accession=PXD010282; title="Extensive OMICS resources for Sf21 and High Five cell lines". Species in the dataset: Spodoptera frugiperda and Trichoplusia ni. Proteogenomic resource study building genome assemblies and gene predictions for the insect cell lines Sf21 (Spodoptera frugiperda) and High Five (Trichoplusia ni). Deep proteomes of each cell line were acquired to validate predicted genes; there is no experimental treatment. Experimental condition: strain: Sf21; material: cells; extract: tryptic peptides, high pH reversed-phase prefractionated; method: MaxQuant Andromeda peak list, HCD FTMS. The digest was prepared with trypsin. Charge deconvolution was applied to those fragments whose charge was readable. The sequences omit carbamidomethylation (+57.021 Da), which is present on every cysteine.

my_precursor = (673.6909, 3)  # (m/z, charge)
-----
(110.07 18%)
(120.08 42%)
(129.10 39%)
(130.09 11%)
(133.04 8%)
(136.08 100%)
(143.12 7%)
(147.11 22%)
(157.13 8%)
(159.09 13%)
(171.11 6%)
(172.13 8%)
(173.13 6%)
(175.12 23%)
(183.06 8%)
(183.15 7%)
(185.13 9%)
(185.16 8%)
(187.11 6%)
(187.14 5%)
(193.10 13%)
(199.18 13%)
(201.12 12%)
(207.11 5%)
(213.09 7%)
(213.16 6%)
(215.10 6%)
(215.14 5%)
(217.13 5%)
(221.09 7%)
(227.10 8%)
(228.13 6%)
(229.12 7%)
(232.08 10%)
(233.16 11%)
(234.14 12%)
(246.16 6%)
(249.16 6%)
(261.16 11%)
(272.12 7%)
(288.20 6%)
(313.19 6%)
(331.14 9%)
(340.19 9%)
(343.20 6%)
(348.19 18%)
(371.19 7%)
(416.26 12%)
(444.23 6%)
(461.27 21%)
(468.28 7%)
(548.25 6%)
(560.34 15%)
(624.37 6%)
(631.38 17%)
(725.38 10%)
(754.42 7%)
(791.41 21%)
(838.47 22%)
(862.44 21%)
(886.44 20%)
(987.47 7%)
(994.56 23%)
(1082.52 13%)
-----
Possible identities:
- VN(deam)GVKPEIVGYACAVLNSK | 98%
Precursor error: +0.1 ppm
Share of listed intensity explained: 61%
Backbone bonds with an ion: 15 of 18
Order taken from the database: V1-N2, K5-E7
Interpreted peaks: 129.10 -> y(1)-H2O+, 130.09 -> y(1)-NH3+, 133.04 -> Imm-C(cam), 136.08 -> Imm-Y, 143.12 -> int AV-CO, 147.11 -> y(1)+, 171.11 -> int AV, 185.16 -> int IV-CO, 187.11 -> a(2)+, 193.10 -> int GY-CO, 213.16 -> int IV, 215.10 -> b(2)+, 221.09 -> int GY, 227.10 -> int PE, 228.13 -> int LN, 232.08 -> int AC, 234.14 -> y(2)+, 272.12 -> b(3)+, 340.19 -> int PEI, 343.20 -> a(4)+, 348.19 -> y(3)+, 371.19 -> b(4)+, 444.23 -> int CAVL, 461.27 -> y(4)+, 468.28 -> int KPEI, 560.34 -> y(5)+, 631.38 -> y(6)+, 725.38 -> b(7)+, 791.41 -> y(7)+, 838.47 -> b(8)+, 862.44 -> y(8)+, 994.56 -> b(10)+, 1082.52 -> y(10)+